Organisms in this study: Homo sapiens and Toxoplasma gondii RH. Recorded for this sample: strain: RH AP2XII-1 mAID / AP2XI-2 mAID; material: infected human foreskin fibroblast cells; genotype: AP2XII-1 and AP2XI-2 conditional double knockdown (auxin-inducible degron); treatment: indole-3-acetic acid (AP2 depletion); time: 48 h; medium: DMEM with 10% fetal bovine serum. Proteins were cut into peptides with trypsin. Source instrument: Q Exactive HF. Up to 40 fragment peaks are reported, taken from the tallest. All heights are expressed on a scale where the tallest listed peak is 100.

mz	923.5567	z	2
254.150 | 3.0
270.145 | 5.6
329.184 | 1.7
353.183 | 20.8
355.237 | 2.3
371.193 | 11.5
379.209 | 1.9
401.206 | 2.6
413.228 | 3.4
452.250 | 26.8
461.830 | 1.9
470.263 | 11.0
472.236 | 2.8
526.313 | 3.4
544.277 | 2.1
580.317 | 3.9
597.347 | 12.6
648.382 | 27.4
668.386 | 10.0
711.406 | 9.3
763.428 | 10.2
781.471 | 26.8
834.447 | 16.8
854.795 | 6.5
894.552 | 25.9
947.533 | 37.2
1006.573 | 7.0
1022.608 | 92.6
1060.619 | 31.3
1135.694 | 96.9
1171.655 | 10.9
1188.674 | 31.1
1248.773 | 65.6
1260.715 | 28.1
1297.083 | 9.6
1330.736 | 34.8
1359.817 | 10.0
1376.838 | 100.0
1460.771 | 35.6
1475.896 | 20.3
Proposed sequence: [Formyl]-LGATVQLIQLLAALHTR
Est. probability: 85%
Other contenders: none of these - 15%
PTMs: formylation on the N-terminus
Calculated mass: 1845.0836 Da
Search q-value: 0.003
Order not fixed by the main ion series: L1-A3, H15-R17
Matched peaks: 270.145 -> b3 | 329.184 -> internal-TVQ | 353.183 -> b4-H2O | 355.237 -> internal-QLI | 371.193 -> b4 | 413.228 -> y3 | 452.250 -> b5-H2O | 470.263 -> b5 | 526.313 -> y4 | 580.317 -> b6-H2O | 597.347 -> y5 | 668.386 -> y6 | 711.406 -> b7 | 781.471 -> y7 | 894.552 -> y8 | 1022.608 -> y9 | 1135.694 -> y10 | 1248.773 -> y11 | 1359.817 -> y12-NH3 | 1376.838 -> y12 | 1475.896 -> y13